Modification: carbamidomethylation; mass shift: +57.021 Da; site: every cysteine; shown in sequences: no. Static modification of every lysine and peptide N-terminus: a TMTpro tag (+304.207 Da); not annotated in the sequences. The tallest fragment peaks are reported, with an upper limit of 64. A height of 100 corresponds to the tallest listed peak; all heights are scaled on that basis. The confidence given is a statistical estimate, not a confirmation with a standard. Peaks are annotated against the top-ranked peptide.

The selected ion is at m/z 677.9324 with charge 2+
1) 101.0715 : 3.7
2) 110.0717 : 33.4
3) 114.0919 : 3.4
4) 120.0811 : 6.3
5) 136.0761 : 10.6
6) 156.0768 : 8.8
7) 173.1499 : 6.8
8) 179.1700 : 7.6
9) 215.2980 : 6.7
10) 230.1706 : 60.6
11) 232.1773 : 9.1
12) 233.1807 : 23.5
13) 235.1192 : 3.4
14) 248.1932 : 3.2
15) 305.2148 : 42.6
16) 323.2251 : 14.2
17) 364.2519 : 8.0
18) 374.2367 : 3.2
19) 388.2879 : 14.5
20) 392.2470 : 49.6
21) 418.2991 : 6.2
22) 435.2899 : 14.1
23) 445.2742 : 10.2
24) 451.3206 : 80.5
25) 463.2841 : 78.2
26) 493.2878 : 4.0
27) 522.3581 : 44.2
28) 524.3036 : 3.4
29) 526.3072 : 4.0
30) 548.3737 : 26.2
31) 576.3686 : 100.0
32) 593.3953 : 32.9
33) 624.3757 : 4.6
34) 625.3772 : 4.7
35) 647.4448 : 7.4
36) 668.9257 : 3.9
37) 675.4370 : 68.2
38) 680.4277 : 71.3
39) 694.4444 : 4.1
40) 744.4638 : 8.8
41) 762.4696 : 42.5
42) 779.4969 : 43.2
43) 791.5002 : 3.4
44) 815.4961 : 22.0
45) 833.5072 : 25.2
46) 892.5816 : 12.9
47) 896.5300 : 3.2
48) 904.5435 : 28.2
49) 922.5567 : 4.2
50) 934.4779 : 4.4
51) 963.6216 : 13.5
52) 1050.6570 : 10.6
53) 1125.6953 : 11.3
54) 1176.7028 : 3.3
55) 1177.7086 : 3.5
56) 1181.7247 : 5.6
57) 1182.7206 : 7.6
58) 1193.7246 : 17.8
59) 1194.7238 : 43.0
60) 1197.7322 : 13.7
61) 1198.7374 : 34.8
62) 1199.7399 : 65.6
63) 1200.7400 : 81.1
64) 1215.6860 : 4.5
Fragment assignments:
451.3206 y1+
522.3581 y2+
593.3953 y3+
680.4277 y4+
779.4969 y5+
892.5816 y6+
963.6216 y7+
392.2470 b1+
463.2841 b2+
576.3686 b3+
675.4370 b4+
762.4696 b5+
833.5072 b6+
904.5435 b7+
445.2742 b2-H2O+
744.4638 b5-H2O+
815.4961 b6-H2O+
364.2519 a1+
435.2899 a2+
548.3737 a3+
647.4448 a4+
668.9257 p-H2O++
305.2148 whole tag
Sequence: SAIVSAAK 99%
Mods: only the fixed ones; Formula: C48[13C]14H109N11[15N]4O17; Mass error: +1.9 ppm; Bond coverage: 7 of 7; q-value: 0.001; Protein match: Cytosol aminopeptidase (LAP3, P28838); Organism: Homo sapiens; Termini: one end was not made by the enzyme; Stretches of unproven order: none

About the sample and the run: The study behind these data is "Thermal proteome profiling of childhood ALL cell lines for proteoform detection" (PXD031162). In terms of species, the sample is from Homo sapiens. Experimental condition: material: cells; health: childhood B cell precursor acute lymphoblastic leukemia; extract: soluble protein after heat treatment; fraction: 55. Digestion was done with trypsin. These are HCD spectra acquired on Q Exactive HF.